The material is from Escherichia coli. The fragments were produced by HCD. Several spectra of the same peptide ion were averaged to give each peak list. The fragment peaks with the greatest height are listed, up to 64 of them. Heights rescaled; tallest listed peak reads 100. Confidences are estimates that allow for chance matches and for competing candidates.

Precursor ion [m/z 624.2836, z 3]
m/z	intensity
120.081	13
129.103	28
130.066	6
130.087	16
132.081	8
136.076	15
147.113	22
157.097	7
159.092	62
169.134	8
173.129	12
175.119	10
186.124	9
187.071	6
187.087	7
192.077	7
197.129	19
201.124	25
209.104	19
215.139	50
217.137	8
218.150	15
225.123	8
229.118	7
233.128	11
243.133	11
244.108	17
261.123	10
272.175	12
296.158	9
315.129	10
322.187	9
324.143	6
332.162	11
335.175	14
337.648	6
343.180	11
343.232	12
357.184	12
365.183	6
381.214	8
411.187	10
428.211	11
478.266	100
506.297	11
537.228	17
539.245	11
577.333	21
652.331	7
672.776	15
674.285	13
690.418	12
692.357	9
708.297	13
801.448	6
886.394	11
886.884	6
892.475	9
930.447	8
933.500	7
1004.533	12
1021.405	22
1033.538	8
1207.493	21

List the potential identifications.
VGWIAHWSEMHSDGMK 99%

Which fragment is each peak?
a2	129.103
y1-NH3	130.087
y1	147.113
b2	157.097
W immonium	159.092
y2-NH3	261.123
internal IAH	322.187
y3	335.175
y6(2+)	337.648
b3	343.180
y5	537.228
y11(2+)	672.776
y6	674.285
y12(2+)	708.297
y15(2+)	886.394
y15(2+)+i	886.884
y9	1021.405
y10	1207.493

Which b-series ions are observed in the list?
b2 and b3.